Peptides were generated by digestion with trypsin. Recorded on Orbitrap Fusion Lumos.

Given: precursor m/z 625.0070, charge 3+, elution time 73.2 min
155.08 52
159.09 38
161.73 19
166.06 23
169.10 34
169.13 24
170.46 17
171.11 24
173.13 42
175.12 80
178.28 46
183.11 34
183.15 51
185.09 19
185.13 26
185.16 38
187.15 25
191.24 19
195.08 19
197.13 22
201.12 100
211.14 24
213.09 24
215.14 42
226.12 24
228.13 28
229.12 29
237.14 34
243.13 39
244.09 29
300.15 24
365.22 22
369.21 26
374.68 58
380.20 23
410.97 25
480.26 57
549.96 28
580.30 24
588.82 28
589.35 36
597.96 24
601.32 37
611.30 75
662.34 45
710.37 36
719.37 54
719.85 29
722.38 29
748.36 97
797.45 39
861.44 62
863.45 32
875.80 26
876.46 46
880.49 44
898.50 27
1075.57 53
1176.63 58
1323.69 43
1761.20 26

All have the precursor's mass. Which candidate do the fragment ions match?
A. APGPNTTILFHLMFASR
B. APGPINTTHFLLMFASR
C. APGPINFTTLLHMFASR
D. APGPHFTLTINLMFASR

The answer is C. Matched b and y fragment ions: 6 for A, 8 for B, 13 for C and 5 for D.

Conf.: fairly confident, 90%
Fragment ions: 175.12 is y1, 480.26 is y4, 611.30 is y5, 748.36 is y6, 374.68 is y6++, 861.44 is y7, 1075.57 is y9, 1176.63 is y10, 588.82 is y10++, 1323.69 is y11, 719.37 is y12++, 549.96 is y14+++, 601.32 is y16+++, 169.10 is b2, 226.12 is b3, 580.30 is y10-NH3++, 710.37 is y12-H2O++